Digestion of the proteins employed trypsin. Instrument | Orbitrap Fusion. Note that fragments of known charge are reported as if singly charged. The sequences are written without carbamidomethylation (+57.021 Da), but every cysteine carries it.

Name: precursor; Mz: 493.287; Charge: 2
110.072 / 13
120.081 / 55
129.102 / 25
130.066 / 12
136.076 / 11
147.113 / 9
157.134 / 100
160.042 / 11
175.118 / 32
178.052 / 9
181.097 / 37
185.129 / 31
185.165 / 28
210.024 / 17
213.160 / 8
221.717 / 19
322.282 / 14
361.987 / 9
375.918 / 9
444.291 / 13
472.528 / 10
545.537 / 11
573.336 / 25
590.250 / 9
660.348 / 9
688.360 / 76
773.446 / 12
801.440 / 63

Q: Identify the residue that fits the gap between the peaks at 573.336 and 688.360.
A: It works out to 115.024, which fits aspartate (D) (residue mass 115.027).

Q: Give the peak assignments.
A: 175.118 = y1+ | 444.291 = y4+ | 573.336 = y5+ | 688.360 = y6+ | 801.440 = y7+ | 185.129 = b2+ | 157.134 = a2+

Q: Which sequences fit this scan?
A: ALIDELGVR (firm, 99%)

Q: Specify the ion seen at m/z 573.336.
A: m/z 573.336 represents y5+, namely the last 5 residues (ELGVR), charge 1+.

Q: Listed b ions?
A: b2.